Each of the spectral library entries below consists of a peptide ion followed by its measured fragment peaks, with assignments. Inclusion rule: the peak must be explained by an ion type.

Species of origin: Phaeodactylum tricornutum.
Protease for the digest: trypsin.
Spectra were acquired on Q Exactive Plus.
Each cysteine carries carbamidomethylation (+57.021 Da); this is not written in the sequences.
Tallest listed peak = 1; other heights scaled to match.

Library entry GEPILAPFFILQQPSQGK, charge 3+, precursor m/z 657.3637
> MZ=516.275|INT=1.00 y5
> MZ=183.148|INT=0.33 PI-CO internal
> MZ=885.471|INT=0.29 y8
> MZ=211.143|INT=0.27 PI internal
> MZ=627.306|INT=0.26 y6-NH3
> MZ=755.368|INT=0.25 y7-NH3
> MZ=324.226|INT=0.24 PIL internal
> MZ=245.127|INT=0.23 PF internal
> MZ=639.383|INT=0.21 PILAPF internal
> MZ=204.133|INT=0.20 y2
> MZ=147.112|INT=0.17 y1
> MZ=159.075|INT=0.17 a2
> MZ=395.264|INT=0.16 PILA internal
> MZ=392.196|INT=0.16 PFF internal
> MZ=227.175|INT=0.16 IL internal
> MZ=772.397|INT=0.15 y7
> MZ=419.222|INT=0.15 y4
> MZ=626.321|INT=0.09 y6-H2O
> MZ=199.179|INT=0.08 IL-CO internal
> MZ=998.556|INT=0.08 y9
> MZ=217.133|INT=0.07 PF-CO internal
> MZ=313.150|INT=0.07 QPS internal
> MZ=498.264|INT=0.07 y5-H2O
> MZ=618.360|INT=0.07 PFFIL internal
> MZ=332.193|INT=0.07 y3
> MZ=644.337|INT=0.07 y6
> MZ=187.070|INT=0.07 b2
> MZ=295.141|INT=0.07 FF internal
Probability: 0.99

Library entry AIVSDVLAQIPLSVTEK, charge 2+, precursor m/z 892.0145
> MZ=773.437|INT=1.00 y7
> MZ=185.128|INT=0.44 b2
> MZ=157.133|INT=0.37 a2
> MZ=129.102|INT=0.36 y1-H2O
> MZ=486.252|INT=0.36 b5
> MZ=1085.616|INT=0.32 y10
> MZ=302.133|INT=0.27 VSD internal
> MZ=284.195|INT=0.22 b3
> MZ=377.201|INT=0.22 y3
> MZ=585.323|INT=0.22 b6
> MZ=886.524|INT=0.21 y8
> MZ=1198.698|INT=0.21 y11
> MZ=173.128|INT=0.17 LS-CO internal
> MZ=183.148|INT=0.16 IP-CO internal
> MZ=201.123|INT=0.16 LS internal
> MZ=242.149|INT=0.15 QI internal
> MZ=1014.587|INT=0.14 y9
> MZ=187.107|INT=0.14 VS internal
> MZ=563.304|INT=0.14 y5
> MZ=147.114|INT=0.13 y1
> MZ=211.143|INT=0.13 IP internal
> MZ=468.245|INT=0.13 b5-H2O
> MZ=284.123|INT=0.12 VSD-H2O internal
> MZ=214.155|INT=0.10 QI-CO internal
> MZ=415.219|INT=0.10 IVSD internal
> MZ=313.186|INT=0.09 LAQ internal
> MZ=130.086|INT=0.09 y1-NH3
> MZ=997.553|INT=0.09 y9-NH3
> MZ=169.096|INT=0.09 VS-H2O internal
> MZ=298.174|INT=0.08 PLS internal
Probability: 0.99

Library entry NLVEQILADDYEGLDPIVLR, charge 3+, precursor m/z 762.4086
> MZ=597.406|INT=1.00 y5
> MZ=882.535|INT=0.45 y8
> MZ=228.133|INT=0.23 b2
> MZ=175.118|INT=0.22 y1
> MZ=712.431|INT=0.17 y6
> MZ=697.381|INT=0.16 b6
> MZ=200.138|INT=0.09 a2
> MZ=387.267|INT=0.09 y3
> MZ=1011.581|INT=0.08 y9
> MZ=258.107|INT=0.08 EQ internal
> MZ=185.128|INT=0.07 LA internal
> MZ=288.201|INT=0.07 y2
> MZ=299.205|INT=0.07 y5²⁺
> MZ=357.173|INT=0.07 VEQ internal
> MZ=293.113|INT=0.07 YE internal
> MZ=327.201|INT=0.07 b3
> MZ=183.149|INT=0.07 PI-CO internal
> MZ=229.117|INT=0.06 VE internal
> MZ=201.123|INT=0.06 VE-CO internal
> MZ=211.143|INT=0.06 PI internal
> MZ=302.097|INT=0.05 ADD internal
> MZ=242.147|INT=0.05 QI internal
> MZ=159.076|INT=0.05 AD-CO internal
> MZ=680.360|INT=0.05 b6-NH3
> MZ=171.112|INT=0.05 GL internal
> MZ=157.132|INT=0.05 LA-CO internal
> MZ=187.070|INT=0.04 AD internal
Probability: 0.99

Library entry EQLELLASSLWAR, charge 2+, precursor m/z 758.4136
> MZ=790.416|INT=1.00 y7
> MZ=903.501|INT=0.81 y8
> MZ=719.379|INT=0.58 y6
> MZ=240.097|INT=0.58 b2-H2O
> MZ=1016.585|INT=0.57 y9
> MZ=258.108|INT=0.51 b2
> MZ=353.181|INT=0.49 b3-H2O
> MZ=243.133|INT=0.47 LE internal
> MZ=175.118|INT=0.46 y1
> MZ=1145.629|INT=0.45 y10
> MZ=1258.711|INT=0.35 y11
> MZ=482.222|INT=0.30 b4-H2O
> MZ=201.123|INT=0.22 SL internal
> MZ=159.091|INT=0.20 imm W
> MZ=632.351|INT=0.18 y5
> MZ=371.191|INT=0.18 b3
> MZ=356.218|INT=0.18 LEL internal
> MZ=159.076|INT=0.16 AS internal
> MZ=215.138|INT=0.14 LE-CO internal
> MZ=432.235|INT=0.13 y3
> MZ=595.312|INT=0.12 b5-H2O
Probability: 0.99